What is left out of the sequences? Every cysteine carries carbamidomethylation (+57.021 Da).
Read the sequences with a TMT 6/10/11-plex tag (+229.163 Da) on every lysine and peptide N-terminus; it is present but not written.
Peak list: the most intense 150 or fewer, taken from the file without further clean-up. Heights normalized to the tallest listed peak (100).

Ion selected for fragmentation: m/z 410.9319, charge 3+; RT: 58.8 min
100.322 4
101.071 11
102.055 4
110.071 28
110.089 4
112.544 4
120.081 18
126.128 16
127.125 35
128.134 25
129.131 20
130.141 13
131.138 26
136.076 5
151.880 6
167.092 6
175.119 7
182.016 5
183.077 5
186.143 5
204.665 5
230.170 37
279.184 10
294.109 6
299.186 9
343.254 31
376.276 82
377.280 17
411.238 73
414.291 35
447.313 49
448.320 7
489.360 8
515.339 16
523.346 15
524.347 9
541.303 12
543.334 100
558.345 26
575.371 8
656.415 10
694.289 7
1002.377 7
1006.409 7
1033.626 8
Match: LAELQAK (confident)
PTMs: only the fixed ones; Chemical formula: C50[13C]8H101N11[15N]2O15; Monoisotopic mass: 1229.7749 Da; Matched intensity: 68%; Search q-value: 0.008; Neutral mass: 1229.774 Da; Order not fixed by the main ion series: none
Peak assignments:
  376.276 y1 +K
  447.313 y2 +A
  575.371 y3 +Q
  343.254 b1 +L
  414.291 b2 +A
  543.334 b3 +E
  656.415 b4 +L
  558.345 y3-NH3
  515.339 a3
  101.071 Q immonium
  102.055 E immonium
  230.170 cleaved tag
  126.128 reporter ion
  127.125 reporter ion
  128.134 reporter ion
  129.131 reporter ion
  130.141 reporter ion
  131.138 reporter ion
  377.280 y1 13C
  448.320 y2 13C

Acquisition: The specimen is from Felis catus. Sample conditions: material: kidney medulla. The proteins had been digested by trypsin. The instrument in this experiment was Orbitrap Fusion Lumos.